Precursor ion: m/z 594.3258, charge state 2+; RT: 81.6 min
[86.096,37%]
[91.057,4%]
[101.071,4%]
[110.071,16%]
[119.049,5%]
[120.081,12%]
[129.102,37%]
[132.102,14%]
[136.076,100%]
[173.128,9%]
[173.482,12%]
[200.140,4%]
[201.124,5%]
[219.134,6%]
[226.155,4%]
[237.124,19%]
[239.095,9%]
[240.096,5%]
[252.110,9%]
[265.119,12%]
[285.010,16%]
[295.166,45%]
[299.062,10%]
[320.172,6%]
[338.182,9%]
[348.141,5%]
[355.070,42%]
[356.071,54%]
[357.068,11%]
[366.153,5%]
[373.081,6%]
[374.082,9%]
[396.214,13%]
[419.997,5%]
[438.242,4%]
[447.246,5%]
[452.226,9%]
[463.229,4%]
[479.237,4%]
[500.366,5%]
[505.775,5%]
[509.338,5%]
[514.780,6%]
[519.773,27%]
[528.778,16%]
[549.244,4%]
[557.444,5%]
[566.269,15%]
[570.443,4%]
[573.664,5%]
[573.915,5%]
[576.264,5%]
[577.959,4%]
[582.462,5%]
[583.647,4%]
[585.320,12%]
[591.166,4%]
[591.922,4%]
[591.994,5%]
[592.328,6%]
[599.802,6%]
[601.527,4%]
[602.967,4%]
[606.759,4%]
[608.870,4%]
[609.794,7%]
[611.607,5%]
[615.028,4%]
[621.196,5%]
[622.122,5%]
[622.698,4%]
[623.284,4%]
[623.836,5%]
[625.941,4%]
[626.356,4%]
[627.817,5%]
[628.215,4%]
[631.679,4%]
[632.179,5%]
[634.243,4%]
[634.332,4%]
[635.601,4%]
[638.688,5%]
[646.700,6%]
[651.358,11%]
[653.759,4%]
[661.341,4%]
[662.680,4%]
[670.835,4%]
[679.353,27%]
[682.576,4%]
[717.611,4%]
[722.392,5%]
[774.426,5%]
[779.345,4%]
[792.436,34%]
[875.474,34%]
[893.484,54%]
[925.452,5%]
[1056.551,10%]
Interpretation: SLHNNLLTYL [secure]
Chemical formula: C54H86N14O16
Error: +2.0 ppm
Bonds covered: 8 of 9
Protein: Leucine-rich repeat-containing protein 58 (LRRC58, Q96CX6)
Residues: 218-227
Measured neutral mass: 1186.637 Da
Matched peaks:
y1+	132.102
y2+	295.166
y3+	396.214
b2+	201.124
b3+	338.182
b4+	452.226
b5+	566.269
b6+	679.353
b7+	792.436
b8+	893.484
b8++	447.246
b9+	1056.551
b9++	528.778
b3-H2O+	320.172
b5-NH3+	549.244
b6-H2O+	661.341
b7-H2O+	774.426
b8-H2O+	875.474
b8-H2O++	438.242
b9-H2O++	519.773
a2+	173.128
a6+	651.358
precursor-H2O++	585.320
int(TY-CO)	237.124
int(HN)	252.110
int(TY)	265.119
int(HNN)	366.153
int(LHNN)	479.237
imm(L/I)	86.096
imm(H)	110.071
imm(Y)	136.076

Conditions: The biological material was derived from Homo sapiens. These are peptides measured without any protease digest. Instrument: Orbitrap Fusion, HCD.